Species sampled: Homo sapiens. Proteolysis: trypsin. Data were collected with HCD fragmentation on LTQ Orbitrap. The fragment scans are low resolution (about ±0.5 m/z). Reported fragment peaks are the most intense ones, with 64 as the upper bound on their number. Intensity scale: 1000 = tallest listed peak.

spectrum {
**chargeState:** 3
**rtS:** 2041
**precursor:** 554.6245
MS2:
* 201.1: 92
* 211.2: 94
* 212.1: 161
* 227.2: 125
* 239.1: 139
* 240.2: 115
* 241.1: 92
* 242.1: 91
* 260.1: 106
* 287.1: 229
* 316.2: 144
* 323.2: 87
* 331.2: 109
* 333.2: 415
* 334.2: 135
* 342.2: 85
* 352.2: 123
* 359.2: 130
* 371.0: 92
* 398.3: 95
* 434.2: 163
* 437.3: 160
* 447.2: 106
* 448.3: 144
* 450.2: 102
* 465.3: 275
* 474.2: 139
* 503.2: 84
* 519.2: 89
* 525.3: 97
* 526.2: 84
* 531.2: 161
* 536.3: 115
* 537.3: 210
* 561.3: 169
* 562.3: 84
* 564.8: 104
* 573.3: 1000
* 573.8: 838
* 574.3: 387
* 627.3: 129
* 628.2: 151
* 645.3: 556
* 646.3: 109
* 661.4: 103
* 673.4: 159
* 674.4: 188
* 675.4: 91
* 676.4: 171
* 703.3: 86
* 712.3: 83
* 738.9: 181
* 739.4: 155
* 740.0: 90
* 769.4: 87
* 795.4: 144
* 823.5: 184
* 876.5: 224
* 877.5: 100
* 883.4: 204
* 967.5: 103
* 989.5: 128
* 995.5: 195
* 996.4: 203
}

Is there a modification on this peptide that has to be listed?
No reportable modification.

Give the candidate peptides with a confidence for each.
MQEKGVISDILDWK (confidence 99%)

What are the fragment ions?
b2 at 260.1, y2-NH3 at 316.2, y2 at 333.2, b8^2 at 437.3, y3 at 448.3, y4 at 561.3, y4+i at 562.3, y10^2 at 573.3, b6 at 673.4, y5 at 674.4, y5+i at 675.4, y7 at 876.5, y7+i at 877.5, y8 at 989.5